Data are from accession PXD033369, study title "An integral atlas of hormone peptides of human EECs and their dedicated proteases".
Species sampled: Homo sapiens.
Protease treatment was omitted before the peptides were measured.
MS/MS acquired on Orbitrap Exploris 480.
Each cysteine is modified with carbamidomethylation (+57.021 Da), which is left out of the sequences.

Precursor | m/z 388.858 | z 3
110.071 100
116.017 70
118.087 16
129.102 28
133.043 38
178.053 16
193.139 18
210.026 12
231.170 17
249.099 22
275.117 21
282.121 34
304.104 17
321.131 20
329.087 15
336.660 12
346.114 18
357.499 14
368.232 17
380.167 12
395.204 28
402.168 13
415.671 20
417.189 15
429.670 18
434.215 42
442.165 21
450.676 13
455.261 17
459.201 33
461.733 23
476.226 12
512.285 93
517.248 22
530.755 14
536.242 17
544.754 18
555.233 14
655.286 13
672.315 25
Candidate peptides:
  NQHLCGSHLV | 99%
Calculated mass: 1163.5506 Da; Intensity explained: 47%; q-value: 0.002; Neutral mass: 1163.552 Da; Order not shown by the fragments: N1-Q2
Assigned peaks:
110.071 100 imm. H
116.017 70 ?
118.087 16 y1
129.102 28 ?
133.043 38 imm. C(cam)
178.053 16 ?
193.139 18 ?
210.026 12 ?
231.170 17 y2
249.099 22 ?
275.117 21 ?
282.121 34 int. GSH
304.104 17 ?
321.131 20 ?
329.087 15 ?
336.660 12 y6++
346.114 18 ?
357.499 14 ?
368.232 17 y3
380.167 12 b3
395.204 28 int. GSHL
402.168 13 ?
415.671 20 ?
417.189 15 ?
429.670 18 ?
434.215 42 ?
442.165 21 ?
450.676 13 ?
455.261 17 y4
459.201 33 ?
461.733 23 y8++
476.226 12 b4-NH3
512.285 93 y5
517.248 22 y9-NH3++
530.755 14 ?
536.242 17 ?
544.754 18 ?
555.233 14 ?
655.286 13 ?
672.315 25 y6